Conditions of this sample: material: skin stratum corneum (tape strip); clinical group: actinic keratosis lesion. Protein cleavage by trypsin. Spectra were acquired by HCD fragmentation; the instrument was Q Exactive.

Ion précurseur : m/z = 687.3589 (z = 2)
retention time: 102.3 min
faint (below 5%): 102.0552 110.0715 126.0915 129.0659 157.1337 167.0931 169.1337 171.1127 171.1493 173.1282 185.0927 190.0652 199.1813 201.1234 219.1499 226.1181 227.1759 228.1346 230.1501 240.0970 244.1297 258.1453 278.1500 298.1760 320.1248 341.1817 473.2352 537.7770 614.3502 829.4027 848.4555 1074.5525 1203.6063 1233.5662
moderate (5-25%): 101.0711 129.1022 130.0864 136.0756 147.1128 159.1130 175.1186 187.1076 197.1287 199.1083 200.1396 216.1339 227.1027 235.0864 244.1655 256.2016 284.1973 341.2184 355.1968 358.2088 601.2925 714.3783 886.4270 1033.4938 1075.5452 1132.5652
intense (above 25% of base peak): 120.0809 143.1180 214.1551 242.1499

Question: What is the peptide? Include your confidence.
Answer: [+57.0215]-LAVFGDLGADNPK
P(correct): 0.85

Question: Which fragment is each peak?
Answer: int. GA-CO 101.0711 | imm(F) 120.0809 | int. GA 129.0659 | y1-H2O 129.1022 | y1-NH3 130.0864 | a1 143.1180 | y1 147.1128 | b1 171.1127 | a2 214.1551 | b2 242.1499 | y2 244.1655 | int. FGD 320.1248 | y3-NH3 341.1817 | b3 341.2184 | y3 358.2088 | y4 473.2352 | y6 601.2925 | y7 714.3783 | y8 829.4027 | y9 886.4270 | y10 1033.4938 | y11 1132.5652 | y12 1203.6063

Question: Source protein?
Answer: Acid phosphatase type 7 (ACP7, Q6ZNF0), residues 136 to 148.